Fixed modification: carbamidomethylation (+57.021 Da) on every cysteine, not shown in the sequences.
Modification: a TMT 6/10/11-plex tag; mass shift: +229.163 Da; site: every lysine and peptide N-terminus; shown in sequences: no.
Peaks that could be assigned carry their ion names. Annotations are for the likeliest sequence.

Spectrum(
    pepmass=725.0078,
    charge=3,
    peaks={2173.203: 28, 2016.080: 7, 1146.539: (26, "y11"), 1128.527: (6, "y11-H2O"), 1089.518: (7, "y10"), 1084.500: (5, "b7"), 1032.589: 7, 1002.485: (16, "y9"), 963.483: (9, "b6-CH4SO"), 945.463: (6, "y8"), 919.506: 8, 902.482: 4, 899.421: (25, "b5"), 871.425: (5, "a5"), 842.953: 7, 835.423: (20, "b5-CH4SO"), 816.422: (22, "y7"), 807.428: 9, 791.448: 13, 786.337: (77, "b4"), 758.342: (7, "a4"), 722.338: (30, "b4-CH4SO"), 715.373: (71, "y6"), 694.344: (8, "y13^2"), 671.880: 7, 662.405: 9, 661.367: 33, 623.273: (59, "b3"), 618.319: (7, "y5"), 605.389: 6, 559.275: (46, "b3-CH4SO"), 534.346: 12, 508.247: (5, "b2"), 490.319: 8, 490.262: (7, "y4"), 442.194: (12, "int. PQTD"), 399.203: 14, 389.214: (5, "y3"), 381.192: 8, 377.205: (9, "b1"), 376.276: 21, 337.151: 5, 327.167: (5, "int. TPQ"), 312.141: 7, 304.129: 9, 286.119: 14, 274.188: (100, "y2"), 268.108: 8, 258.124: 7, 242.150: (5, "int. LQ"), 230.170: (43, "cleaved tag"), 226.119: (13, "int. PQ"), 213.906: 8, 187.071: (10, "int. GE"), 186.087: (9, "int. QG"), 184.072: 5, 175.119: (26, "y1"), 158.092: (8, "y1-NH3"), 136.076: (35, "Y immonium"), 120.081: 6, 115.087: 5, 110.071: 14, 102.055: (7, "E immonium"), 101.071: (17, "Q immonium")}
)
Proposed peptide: M(ox)MDYLQGSGETPQTDVR (highly likely); MM(ox)DYLQGSGETPQTDVR (less likely)
Localization is not certain.
Formula: C87[13C]4H146N23[15N]O33S2 | Monoisotopic mass: 2172.0030 Da | Mass error: -0.7 ppm | Bond coverage: 16 of 16 | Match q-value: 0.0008 | Taxon: Homo sapiens

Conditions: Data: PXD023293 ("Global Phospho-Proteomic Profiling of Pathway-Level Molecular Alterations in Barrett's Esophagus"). Source species: Homo sapiens. Recorded for this sample: material: esophageal biopsy; multiplexed: Barrett's esophagus, paired adjacent normal and non-Barrett's control biopsies. Digestion of the proteins employed trypsin. Spectra were acquired on Q Exactive HF-X. Where isotope peaks gave a fragment's charge, it was converted to its singly charged m/z.